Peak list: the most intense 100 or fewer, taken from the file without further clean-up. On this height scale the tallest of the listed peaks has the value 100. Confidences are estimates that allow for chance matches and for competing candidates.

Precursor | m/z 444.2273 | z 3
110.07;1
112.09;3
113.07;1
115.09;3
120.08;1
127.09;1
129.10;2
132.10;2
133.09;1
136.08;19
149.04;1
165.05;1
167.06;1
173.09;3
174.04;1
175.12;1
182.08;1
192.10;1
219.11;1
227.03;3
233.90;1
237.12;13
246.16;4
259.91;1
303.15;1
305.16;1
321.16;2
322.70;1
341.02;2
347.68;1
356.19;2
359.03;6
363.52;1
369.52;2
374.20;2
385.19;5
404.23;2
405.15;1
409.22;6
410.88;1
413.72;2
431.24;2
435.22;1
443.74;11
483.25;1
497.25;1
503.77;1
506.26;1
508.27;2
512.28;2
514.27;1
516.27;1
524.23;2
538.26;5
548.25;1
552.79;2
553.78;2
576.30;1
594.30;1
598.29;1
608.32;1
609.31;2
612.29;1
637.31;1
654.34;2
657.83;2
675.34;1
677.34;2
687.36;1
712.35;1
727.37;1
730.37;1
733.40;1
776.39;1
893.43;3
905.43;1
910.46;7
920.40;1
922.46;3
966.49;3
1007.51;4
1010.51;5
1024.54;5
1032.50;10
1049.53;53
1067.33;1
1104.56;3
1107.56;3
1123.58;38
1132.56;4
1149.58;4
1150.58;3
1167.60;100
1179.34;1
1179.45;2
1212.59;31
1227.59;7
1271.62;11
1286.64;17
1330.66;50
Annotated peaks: 182.08 = y1+ | 409.22 = y3+ | 538.26 = y4+ | 347.68 = y5++ | 404.23 = y6++ | 910.46 = y7+ | 356.19 = y8+++ | 524.23 = b4+ | 637.31 = b5+ | 922.46 = b7+ | 497.25 = b8++ | 1149.58 = b9+ | 321.16 = y2-NH3+ | 677.34 = y5-NH3+ | 893.43 = y7-NH3+ | 1049.53 = y8-NH3+ | 1212.59 = y9-NH3+ | 776.39 = b6-NH3+ | 905.43 = b7-NH3+ | 1132.56 = b9-NH3+ | 237.12 = a2+ | 609.31 = a5+ | 1330.66 = prec+ | 112.09 = imm(R-NH3) | 136.08 = imm(Y) | 1150.58 = b9+ isotope
Leading candidate: TYRCIREARY
How sure: 0.99
Elemental formula: C57H91N19O16S | Calculated monoisotopic mass: 1329.6612 Da | Intensity explained: 41% | Organism: Homo sapiens | Precursor neutral mass: 1329.660 Da

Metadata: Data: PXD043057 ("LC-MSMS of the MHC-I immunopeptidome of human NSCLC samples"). This sample is of Homo sapiens origin. The sample: material: lung tumor tissue; clinical group: non-small cell lung carcinoma; extract: MHC class I immunoprecipitation (W6/32), eluted peptides. Measurement was carried out with no protease digestion. The peptides were measured on orbitrap.